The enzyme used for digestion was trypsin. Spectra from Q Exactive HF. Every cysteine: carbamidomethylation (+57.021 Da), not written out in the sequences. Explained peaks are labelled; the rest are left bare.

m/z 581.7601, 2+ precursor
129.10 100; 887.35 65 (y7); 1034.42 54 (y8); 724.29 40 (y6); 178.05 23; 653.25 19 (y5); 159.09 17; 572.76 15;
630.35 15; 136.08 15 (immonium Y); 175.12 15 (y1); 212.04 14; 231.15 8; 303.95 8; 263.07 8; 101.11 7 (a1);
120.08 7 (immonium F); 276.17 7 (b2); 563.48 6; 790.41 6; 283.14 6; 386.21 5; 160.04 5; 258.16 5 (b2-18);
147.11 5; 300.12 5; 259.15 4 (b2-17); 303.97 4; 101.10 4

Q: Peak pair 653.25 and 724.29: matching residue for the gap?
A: Gap: 71.04 | Match: alanine (A) | Residue mass: 71.04

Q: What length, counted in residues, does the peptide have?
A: Peptide length = 9 residues.

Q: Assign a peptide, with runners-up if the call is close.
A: KFYACSACR (prob. 99%)

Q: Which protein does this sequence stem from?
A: rRNA N(6)-adenosine-methyltransferase ZCCHC4 (Zcchc4, Q8BKW4), residues 59 to 67.

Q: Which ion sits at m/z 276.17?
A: What appears at m/z 276.17 is b2, namely the first 2 residues (KF), charge 1+.